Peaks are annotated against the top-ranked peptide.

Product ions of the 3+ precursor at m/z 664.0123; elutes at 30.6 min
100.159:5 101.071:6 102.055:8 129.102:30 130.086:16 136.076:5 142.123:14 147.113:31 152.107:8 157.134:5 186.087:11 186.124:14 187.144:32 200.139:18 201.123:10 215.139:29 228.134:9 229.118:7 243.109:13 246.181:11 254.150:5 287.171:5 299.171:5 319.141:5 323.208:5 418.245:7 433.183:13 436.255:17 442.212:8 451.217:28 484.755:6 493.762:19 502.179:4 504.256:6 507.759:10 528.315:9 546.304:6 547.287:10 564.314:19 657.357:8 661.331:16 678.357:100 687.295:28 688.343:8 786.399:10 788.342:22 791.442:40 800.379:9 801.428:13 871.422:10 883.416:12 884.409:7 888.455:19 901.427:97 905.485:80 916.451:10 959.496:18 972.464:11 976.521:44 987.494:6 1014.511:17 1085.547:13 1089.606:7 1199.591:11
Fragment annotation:
mz,ion
678.357,y5
901.427,b8
905.485,y7
976.521,y8
791.442,y6
187.144,a2
147.113,y1
129.102,y1-H2O
215.139,b2
451.217,b8++
564.314,y4
888.455,y15++
200.139,internal-NI-CO
959.496,y8-NH3
1014.511,b9
436.255,y3
661.331,y5-NH3
130.086,y1-NH3
186.124,internal-GK
433.183,internal-NQW[+3.9949]
243.109,internal-NQ
1085.547,b10
883.416,b8-H2O
186.087,internal-AN
1199.591,b11
246.181,y2
507.759,b9++
201.123,internal-DL-CO
786.399,b7
547.287,y4-NH3
528.315,b5
228.134,internal-NI
442.212,b8-H2O++
657.357,b6
102.055,imm. E
1089.606,y9
229.118,internal-DL
418.245,y3-H2O
546.304,y4-H2O
101.071,imm. Q
254.150,b3-H2O
299.171,internal-LAN
319.141,internal-QW[+3.9949]
287.171,internal-TGK
502.179,internal-QEED
First choice: LTGKQEEDLANINQW[+3.9949]VK [90%]
Modified residues: oxidation to kynurenine on W15; Chemical formula: C86H140N24O30; Mass error: -0.8 ppm; Share of listed intensity explained: 82%; Source protein: Alpha-2-antiplasmin (Serpinf2, Q61247); Residues: 193-209; Neutral mass: 1989.015 Da; Residues the ladder does not order: L1-T2, G3-Q5

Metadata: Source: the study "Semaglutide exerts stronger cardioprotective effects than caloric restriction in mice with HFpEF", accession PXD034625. In terms of species, the sample is from Mus musculus. The sample: material: blood plasma. The digesting enzyme was trypsin. Fragmentation by HCD.